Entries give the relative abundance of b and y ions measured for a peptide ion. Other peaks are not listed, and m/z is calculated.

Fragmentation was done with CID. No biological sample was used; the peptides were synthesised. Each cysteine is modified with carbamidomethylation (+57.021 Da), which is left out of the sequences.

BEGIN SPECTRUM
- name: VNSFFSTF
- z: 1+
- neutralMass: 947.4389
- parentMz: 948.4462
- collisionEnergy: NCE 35
peak_mz int Annotation
301.151 4 b3
448.219 11 b4
501.234 30 y4
595.287 96 b5
648.303 28 y5
682.320 30 b6
735.335 30 y6
783.367 100 b7
849.378 11 y7
END SPECTRUM

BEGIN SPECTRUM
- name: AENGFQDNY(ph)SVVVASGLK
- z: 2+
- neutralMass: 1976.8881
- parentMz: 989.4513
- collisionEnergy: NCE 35
peak_mz int Annotation
315.130 2 b3
317.218 9 y3
372.151 5 b4
404.250 24 y4
430.266 4 y9++
475.287 88 y5
519.220 13 b5
551.781 2 y10++
574.356 88 y6
608.802 5 y11++
647.278 8 b6
666.316 9 y12++
673.424 53 y7
730.345 22 y13++
762.305 15 b7
772.493 15 y8
803.879 17 y14++
832.390 37 y15++
859.525 46 y9
876.348 18 b8
889.411 100 y16++
953.933 26 y17++
1102.554 35 y10
1119.378 14 b9
1206.410 8 b10
1216.597 42 y11
1305.478 15 b11
1331.624 80 y12
1404.547 21 b12
1459.683 11 y13
1503.615 38 b13
1574.652 10 b14
1606.751 6 y14
1661.684 6 b15
1663.773 9 y15
1718.706 1 b16
1777.816 1 y16
1831.790 1 b17
END SPECTRUM

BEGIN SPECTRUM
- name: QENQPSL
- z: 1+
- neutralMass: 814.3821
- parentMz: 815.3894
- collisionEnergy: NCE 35
peak_mz int Annotation
258.108 3 b2
316.187 59 y3
372.151 16 b3
444.245 8 y4
500.210 100 b4
558.288 19 y5
597.263 5 b5
684.295 14 b6
END SPECTRUM

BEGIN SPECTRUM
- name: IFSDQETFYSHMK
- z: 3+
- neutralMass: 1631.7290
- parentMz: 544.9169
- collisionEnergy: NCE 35
peak_mz int Annotation
261.160 15 b2
333.157 1 y5++
406.692 3 y6++
457.215 3 y7++
502.244 3 y4
521.737 1 y8++
585.766 4 y9++
643.280 6 y10++
665.308 6 y5
678.299 8 b11++
686.796 100 y11++
760.330 63 y12++
812.376 3 y6
END SPECTRUM

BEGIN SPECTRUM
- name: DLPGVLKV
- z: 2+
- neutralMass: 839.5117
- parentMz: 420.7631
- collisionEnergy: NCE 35
peak_mz int Annotation
229.118 39 b2
229.670 4 y4++
246.181 4 y2
306.708 94 y6++
326.171 2 b3
359.265 6 y3
362.224 23 b7++
363.250 12 y7++
383.193 1 b4
482.261 6 b5
515.355 4 y5
595.345 7 b6
612.408 100 y6
723.440 23 b7
END SPECTRUM

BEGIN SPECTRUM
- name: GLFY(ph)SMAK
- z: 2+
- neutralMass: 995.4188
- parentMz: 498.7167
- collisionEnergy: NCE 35
peak_mz int Annotation
147.113 1 y1
171.113 14 b2
218.150 1 y2
318.181 7 b3
349.190 1 y3
413.664 90 y6++
436.222 5 y4
470.206 3 y7++
561.211 4 b4
679.252 32 y5
779.283 3 b6
826.320 100 y6
850.320 6 b7
END SPECTRUM

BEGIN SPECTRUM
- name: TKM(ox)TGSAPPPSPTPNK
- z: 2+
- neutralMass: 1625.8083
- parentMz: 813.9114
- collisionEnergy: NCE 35
peak_mz int Annotation
358.208 5 y3
377.185 2 b3
478.233 1 b4
535.254 2 b5
556.309 5 y5
622.286 5 b6
693.324 33 b7
699.340 3 y14++
740.394 5 y7
763.388 4 y15++
790.376 4 b8
837.446 11 y8
934.499 100 y9
1005.536 12 y10
1071.514 7 b11
1092.568 6 y11
1149.590 10 y12
1250.638 11 y13
1269.614 6 b13
1397.673 7 y14
END SPECTRUM

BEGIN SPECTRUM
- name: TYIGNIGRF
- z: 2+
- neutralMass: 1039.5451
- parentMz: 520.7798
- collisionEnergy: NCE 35
peak_mz int Annotation
166.086 4 y1
265.118 57 b2
322.187 4 y2
378.202 17 b3
379.209 31 y3
388.724 18 y7++
435.224 5 b4
438.240 18 b8++
470.256 4 y8++
492.293 11 y4
549.267 2 b5
606.336 10 y5
662.351 8 b6
663.357 68 y6
776.441 100 y7
875.473 7 b8
END SPECTRUM

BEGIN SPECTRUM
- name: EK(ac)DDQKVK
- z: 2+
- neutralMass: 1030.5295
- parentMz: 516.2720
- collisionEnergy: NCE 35
peak_mz int Annotation
147.113 14 y1
246.181 29 y2
300.155 25 b2
366.698 9 y6++
374.276 22 y3
393.685 13 b6++
415.182 20 b3
443.219 10 b7++
451.751 47 y7++
502.335 100 y4
530.209 34 b4
617.362 51 y5
658.268 7 b5
732.389 93 y6
786.363 13 b6
885.431 97 b7
902.494 35 y7
END SPECTRUM

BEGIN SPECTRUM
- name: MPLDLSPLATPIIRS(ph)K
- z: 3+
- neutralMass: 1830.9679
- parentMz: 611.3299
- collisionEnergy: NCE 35
peak_mz int Annotation
229.101 5 b2
235.610 5 y3++
292.152 2 y4++
314.111 2 y2
342.185 13 b3
348.694 63 y5++
397.220 32 y6++
447.744 11 y7++
457.212 12 b4
470.212 17 y3
483.263 10 y8++
539.805 21 y9++
570.296 17 b5
583.296 56 y4
588.331 18 y10++
631.847 24 y11++
657.328 12 b6
688.389 18 y12++
696.380 35 y5
745.903 29 y13++
754.380 6 b7
759.939 6 b14++
793.433 83 y6
802.445 100 y14++
843.438 2 b15++
850.971 56 y15++
867.464 27 b8
894.481 8 y7
938.502 25 b9
965.518 2 y8
1039.549 13 b10
END SPECTRUM

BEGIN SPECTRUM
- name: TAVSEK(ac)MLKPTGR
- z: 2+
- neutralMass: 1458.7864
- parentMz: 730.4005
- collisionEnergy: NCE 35
peak_mz int Annotation
232.140 2 y2
272.160 2 b3
333.188 14 y3
336.214 1 y6++
359.193 2 b4
395.194 1 b7++
430.241 100 y4
451.736 3 b8++
486.787 9 y8++
488.235 3 b5
515.784 3 b9++
551.308 7 y9++
558.336 46 y5
594.824 40 y10++
614.834 3 b11++
643.345 7 b12++
644.358 39 y11++
658.341 9 b6
671.420 25 y6
679.877 7 y12++
789.381 10 b7
802.460 33 y7
902.465 21 b8
972.566 20 y8
1030.560 8 b9
1101.609 7 y9
1127.613 5 b10
1188.641 23 y10
1228.661 1 b11
1285.682 2 b12
1287.709 4 y11
END SPECTRUM

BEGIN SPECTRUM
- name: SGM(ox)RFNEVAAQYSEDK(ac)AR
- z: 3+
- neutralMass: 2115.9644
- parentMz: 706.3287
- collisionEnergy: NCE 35
peak_mz int Annotation
246.156 3 y2
416.262 4 y3
419.679 1 b7++
448.197 1 b4
455.717 5 y7++
469.213 2 b8++
504.732 7 b9++
519.746 4 y8++
531.289 12 y4
540.251 13 b10++
555.265 4 y9++
590.783 6 y10++
595.266 5 b5
604.280 25 b11++
640.318 3 y11++
660.331 13 y5
685.812 100 b12++
729.328 12 b13++
747.363 32 y6
761.860 1 y13++
793.849 3 b14++
835.394 1 y14++
838.351 3 b7
851.362 6 b15++
910.427 20 y7
913.445 2 y15++
936.415 10 b16++
937.420 12 b8
971.934 6 b17++
1008.457 5 b9
1038.485 5 y8
1079.494 4 b10
1109.522 2 y9
1180.559 2 y10
1207.552 2 b11
END SPECTRUM